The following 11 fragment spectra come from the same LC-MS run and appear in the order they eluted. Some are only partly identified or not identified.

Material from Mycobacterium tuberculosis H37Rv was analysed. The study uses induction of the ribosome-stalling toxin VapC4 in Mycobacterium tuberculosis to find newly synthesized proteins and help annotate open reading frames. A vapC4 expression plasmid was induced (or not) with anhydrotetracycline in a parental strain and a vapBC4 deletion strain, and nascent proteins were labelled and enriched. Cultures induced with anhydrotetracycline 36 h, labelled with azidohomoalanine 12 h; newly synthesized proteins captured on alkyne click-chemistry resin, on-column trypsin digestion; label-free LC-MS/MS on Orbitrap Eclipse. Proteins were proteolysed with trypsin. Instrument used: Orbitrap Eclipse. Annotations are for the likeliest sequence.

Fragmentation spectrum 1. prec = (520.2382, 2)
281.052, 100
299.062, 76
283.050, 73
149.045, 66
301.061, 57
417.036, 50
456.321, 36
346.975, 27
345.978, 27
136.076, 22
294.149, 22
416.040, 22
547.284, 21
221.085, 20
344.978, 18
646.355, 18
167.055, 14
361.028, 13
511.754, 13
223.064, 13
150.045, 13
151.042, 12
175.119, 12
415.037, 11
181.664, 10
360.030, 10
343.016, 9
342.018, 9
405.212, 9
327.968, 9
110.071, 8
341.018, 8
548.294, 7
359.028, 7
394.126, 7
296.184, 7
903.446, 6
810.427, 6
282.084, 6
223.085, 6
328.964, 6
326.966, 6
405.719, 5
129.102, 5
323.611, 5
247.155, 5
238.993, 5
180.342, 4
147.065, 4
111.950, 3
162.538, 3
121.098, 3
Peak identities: nothing assigned
Top hit: no confident match

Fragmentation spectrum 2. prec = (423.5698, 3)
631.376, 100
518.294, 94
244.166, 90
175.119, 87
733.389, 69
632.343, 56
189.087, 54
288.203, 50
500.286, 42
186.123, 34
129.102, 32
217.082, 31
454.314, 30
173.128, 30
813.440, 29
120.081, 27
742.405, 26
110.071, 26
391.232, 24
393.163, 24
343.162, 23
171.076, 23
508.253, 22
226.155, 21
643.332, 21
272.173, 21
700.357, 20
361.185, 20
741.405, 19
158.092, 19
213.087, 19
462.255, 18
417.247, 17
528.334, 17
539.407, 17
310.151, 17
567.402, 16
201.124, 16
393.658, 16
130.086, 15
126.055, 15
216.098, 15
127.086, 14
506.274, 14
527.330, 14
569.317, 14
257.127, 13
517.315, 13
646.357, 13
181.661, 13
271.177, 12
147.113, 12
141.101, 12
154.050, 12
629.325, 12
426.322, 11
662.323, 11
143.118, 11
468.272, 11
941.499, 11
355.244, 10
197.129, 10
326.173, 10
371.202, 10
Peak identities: 175.119 y1, 272.173 y2, 506.274 y4, 643.332 y5, 742.405 y6, 813.440 y7, 941.499 y8, 158.092 y1-NH3, 143.118 a2, 110.071 imm H
Top hit: VAGVQAVHAYPR at M+1
Conf.: 0.99
Next best: n/a
Chemical formula: C57H90N18O15
Source protein: Probable cation-transporting ATPase G (ctpG, P9WPS7)
Position in protein: 45-56
Protein's organism: Mycobacterium tuberculosis

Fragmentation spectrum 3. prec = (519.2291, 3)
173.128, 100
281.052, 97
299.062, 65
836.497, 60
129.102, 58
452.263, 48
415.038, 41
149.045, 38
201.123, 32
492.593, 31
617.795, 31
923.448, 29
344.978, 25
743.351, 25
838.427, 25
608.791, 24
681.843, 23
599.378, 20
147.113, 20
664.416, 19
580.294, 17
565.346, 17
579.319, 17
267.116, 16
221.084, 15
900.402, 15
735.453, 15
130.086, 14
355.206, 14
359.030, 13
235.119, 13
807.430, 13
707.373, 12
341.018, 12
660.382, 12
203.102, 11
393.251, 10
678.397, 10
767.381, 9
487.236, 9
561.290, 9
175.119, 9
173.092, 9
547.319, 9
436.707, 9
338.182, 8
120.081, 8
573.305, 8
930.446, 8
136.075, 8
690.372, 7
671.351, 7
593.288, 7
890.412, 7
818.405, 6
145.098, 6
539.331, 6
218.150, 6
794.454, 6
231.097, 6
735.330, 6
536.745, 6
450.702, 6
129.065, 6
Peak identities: 175.119 y1, 573.305 y5, 767.381 y7, 930.446 y8, 136.075 imm Y
Top hit: SSSTMMYGHVDSPR at M+1
Conf.: 0.50
Next best: something unlisted 0.50

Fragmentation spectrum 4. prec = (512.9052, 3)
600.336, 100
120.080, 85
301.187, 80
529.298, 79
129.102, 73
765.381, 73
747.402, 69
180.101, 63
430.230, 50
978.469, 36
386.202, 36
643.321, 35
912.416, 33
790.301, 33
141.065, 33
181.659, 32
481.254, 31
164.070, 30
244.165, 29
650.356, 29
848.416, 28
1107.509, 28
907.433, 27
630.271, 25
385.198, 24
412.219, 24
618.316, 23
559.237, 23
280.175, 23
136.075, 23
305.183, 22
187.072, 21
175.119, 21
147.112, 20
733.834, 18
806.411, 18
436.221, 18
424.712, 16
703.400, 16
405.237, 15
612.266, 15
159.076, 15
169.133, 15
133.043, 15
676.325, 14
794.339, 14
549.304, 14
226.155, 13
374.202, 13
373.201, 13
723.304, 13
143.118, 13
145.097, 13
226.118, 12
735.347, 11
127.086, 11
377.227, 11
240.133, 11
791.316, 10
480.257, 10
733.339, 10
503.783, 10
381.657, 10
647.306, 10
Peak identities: 147.112 y1, 244.165 y2, 301.187 y3, 430.230 y4, 529.298 y5, 600.336 y6, 747.402 y7, 374.202 y7++, 907.433 y8, 978.469 y9, 1107.509 y10, 618.316 y11++, 733.339 y13++, 187.072 b2, 559.237 b5, 630.271 b6, 790.301 b7, 129.102 y1-H2O, 226.155 y2-H2O, 412.219 y4-H2O, 612.266 b6-H2O, 159.076 a2, 120.080 imm F, 133.043 imm C(cam), 733.834 y13++ 13C
Top hit: ADDKEAC(+57.02)FAVEGPK
Conf.: 0.99
Next best: n/a
Chemical formula: C65H101N17O24S
Source protein: Albumin (ALB, P02769)
Position in protein: 584-597
Protein's organism: Bos taurus

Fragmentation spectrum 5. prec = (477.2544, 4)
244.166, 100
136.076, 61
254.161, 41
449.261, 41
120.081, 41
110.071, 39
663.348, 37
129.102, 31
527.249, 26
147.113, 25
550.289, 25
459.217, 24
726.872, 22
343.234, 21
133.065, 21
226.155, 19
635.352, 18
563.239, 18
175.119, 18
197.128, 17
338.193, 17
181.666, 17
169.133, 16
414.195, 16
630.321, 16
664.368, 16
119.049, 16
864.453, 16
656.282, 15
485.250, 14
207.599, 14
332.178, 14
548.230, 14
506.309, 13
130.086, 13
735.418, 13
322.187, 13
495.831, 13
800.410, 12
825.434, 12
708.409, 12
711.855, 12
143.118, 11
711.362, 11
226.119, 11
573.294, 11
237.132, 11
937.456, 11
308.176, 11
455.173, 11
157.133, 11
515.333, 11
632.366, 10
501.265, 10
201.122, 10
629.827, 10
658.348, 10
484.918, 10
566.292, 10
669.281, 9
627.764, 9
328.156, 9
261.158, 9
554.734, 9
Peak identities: 175.119 y1, 664.368 y5, 735.418 y6, 864.453 y7, 501.265 y8++, 658.348 y11++, 726.872 y12++, 484.918 y12+++, 550.289 y14+++, 110.071 imm H, 485.250 y12+++ 13C
Top hit: ASVPVHVNTHEALW(+3.99)VSR
Conf.: 0.70
Next best: something unlisted 0.30

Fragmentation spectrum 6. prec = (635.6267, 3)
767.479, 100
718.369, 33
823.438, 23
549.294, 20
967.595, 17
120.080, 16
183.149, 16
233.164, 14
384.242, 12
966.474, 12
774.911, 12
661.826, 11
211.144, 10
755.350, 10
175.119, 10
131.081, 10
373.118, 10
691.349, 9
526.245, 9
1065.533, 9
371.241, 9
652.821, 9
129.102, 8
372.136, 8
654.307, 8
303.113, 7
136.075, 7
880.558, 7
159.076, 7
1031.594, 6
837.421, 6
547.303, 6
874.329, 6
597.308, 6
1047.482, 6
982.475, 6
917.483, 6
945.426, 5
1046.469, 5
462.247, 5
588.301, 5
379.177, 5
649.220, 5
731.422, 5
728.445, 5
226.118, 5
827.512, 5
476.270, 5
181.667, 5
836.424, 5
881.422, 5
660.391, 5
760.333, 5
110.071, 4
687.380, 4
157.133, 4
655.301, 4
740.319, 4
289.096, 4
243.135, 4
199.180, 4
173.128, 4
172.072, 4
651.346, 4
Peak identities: 175.119 y1, 379.177 y3, 526.245 y4, 654.307 y5, 755.350 y6, 945.426 y7, 1046.469 y8, 159.076 b2, 760.333 b8, 462.247 y4-CH4SO, 691.349 y6-CH4SO, 881.422 y7-CH4SO, 982.475 y8-CH4SO, 131.081 a2, 120.080 imm F
Top hit: SAAGC(+57.02)ALEVTW(+3.99)TQFGM(+15.99)R
Conf.: 0.40
Next best: something unlisted 0.60

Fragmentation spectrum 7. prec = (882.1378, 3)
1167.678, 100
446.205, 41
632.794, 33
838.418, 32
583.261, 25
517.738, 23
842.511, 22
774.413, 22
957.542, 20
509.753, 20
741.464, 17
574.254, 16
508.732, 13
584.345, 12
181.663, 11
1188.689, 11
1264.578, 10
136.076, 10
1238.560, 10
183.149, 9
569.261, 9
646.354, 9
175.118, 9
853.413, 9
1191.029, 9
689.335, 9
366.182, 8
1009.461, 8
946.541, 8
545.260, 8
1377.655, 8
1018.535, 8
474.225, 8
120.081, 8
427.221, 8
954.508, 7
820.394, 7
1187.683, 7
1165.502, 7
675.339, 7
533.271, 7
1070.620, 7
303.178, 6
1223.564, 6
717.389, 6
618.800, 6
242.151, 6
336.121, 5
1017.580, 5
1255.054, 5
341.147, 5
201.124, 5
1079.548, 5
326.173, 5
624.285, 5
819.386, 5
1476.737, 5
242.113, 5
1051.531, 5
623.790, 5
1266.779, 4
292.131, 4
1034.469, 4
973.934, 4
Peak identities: nothing assigned
Top hit: no confident match

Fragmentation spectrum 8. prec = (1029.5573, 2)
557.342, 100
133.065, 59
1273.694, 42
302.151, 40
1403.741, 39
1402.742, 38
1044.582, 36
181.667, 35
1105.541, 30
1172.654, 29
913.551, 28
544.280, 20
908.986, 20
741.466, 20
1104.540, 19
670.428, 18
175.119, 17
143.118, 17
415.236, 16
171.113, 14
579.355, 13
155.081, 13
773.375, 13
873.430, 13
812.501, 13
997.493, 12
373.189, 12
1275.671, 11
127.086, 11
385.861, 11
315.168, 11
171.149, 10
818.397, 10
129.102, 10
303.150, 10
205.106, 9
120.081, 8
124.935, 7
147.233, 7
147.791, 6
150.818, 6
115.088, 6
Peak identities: 175.119 y1, 557.342 y5, 670.428 y6, 741.466 y7, 812.501 y8, 913.551 y9, 1044.582 y10, 1172.654 y11, 1273.694 y12, 1402.742 y13, 908.986 y17++, 171.113 b2, 997.493 b10-NH3, 143.118 a2, 127.086 internal PG-CO, 155.081 internal PG, 302.151 internal PGF, 373.189 internal APGF, 415.236 internal PGFI, 544.280 internal PGFIE, 120.081 imm F, 1403.741 y13 13C
Top hit: AVAPGFIETQMTAAIPLATR
Conf.: 0.99
Next best: n/a
Chemical formula: C92H152N24O27S
Source protein: 3-oxoacyl-[acyl-carrier-protein] reductase [NADH] (fabG4, I6Y778)
Position in protein: 387-406
Protein's organism: Mycobacterium tuberculosis

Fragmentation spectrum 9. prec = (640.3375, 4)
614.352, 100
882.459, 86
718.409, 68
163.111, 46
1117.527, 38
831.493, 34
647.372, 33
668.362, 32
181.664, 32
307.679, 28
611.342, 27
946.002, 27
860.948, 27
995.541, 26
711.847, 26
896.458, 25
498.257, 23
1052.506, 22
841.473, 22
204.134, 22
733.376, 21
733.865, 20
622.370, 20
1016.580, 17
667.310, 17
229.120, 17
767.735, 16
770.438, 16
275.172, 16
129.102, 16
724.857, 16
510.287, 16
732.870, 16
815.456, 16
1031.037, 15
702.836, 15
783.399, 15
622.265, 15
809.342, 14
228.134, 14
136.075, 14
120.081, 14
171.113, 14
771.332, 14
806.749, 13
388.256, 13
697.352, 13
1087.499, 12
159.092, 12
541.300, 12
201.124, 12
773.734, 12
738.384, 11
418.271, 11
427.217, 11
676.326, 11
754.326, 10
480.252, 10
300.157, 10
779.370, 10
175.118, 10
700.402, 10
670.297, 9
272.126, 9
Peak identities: 204.134 y2, 275.172 y3, 388.256 y4, 614.352 y6, 307.679 y6++, 770.438 y8, 841.473 y9, 697.352 y15++, 732.870 y16++, 896.458 y19++, 946.002 y20++, 1031.037 y22++, 427.217 b4, 498.257 b5, 611.342 b6, 668.362 b7, 882.459 b9, 995.541 b10, 129.102 y1-H2O, 480.252 b5-H2O, 171.113 a2, 201.124 internal VE-CO, 228.134 internal VAG, 229.120 internal VE, 272.126 internal GVD, 300.157 internal VEA, 733.376 y16++ 13C
Top hit: TPVEAIGVDLVAGADTSVAGVPELAGK + a sodium ion in place of a proton (+21.982 Da) (site open)
Conf.: 0.90
Next best: n/a
Source protein: 5-methyltetrahydropteroyltriglutamate--homocysteine methyltransferase (metE, P9WK07)
Position in protein: 261-287
Protein's organism: Mycobacterium tuberculosis

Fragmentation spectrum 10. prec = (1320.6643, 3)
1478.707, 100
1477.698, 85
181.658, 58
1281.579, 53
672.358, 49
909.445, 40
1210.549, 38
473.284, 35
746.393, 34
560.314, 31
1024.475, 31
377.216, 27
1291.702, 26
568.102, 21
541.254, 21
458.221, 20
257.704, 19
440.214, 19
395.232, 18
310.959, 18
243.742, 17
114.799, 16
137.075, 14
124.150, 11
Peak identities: 473.284 y4, 560.314 y5, 746.393 y6, 909.445 y7, 1024.475 y8, 1210.549 y10, 1281.579 y11, 1477.698 y13, 458.221 b5, 672.358 b7, 1291.702 b13, 440.214 b5-H2O, 1478.707 y13 13C
Top hit: SALADLTPQPPSIPIISTTYESAQPVADADYWSANLR at M+1
Conf.: 0.90
Next best: n/a
Chemical formula: C177H272N44O59
Source protein: Phenolphthiocerol/phthiocerol polyketide synthase subunit D (ppsD, P9WQE3)
Position in protein: 769-805
Protein's organism: Mycobacterium tuberculosis

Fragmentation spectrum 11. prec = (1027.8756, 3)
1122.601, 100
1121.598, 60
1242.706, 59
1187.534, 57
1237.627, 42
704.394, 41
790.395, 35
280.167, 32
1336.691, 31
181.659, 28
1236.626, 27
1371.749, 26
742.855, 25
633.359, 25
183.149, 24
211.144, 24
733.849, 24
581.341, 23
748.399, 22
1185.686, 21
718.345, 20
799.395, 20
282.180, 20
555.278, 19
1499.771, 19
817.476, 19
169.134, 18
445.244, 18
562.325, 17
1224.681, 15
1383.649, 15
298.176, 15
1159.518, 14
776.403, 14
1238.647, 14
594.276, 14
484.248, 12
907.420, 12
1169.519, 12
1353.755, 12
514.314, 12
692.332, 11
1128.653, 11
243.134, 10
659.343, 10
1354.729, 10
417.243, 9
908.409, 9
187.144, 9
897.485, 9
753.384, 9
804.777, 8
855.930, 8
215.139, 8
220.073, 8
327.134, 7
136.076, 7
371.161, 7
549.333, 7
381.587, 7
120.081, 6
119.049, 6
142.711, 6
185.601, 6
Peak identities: 562.325 y5, 633.359 y6, 704.394 y7, 817.476 y8, 514.314 y10++, 1128.653 y11, 1185.686 y12, 1242.706 y13, 1371.749 y14, 581.341 b5, 753.384 b7, 1187.534 b10, 594.276 b10++, 1383.649 b12, 692.332 b12++, 742.855 b13++, 799.395 b14++, 855.930 b15++, 1224.681 y13-H2O, 1353.755 y14-H2O, 1354.729 y14-NH3, 1169.519 b10-H2O, 733.849 b13-H2O++, 790.395 b14-H2O++, 183.149 internal LP-CO, 187.144 internal TL-CO, 211.144 internal LP, 215.139 internal TL, 243.134 internal LE, 280.167 internal TPV-H2O, 298.176 internal TPV
Top hit: DRLPVGDDW(+31.99)TPVTLLEGGTPLIAATNLSK
Conf.: 0.85
Next best: something unlisted 0.15
Chemical formula: C136H221N35O46
Source protein: Threonine synthase (thrC, P9WG59)
Position in protein: 21-49
Protein's organism: Mycobacterium tuberculosis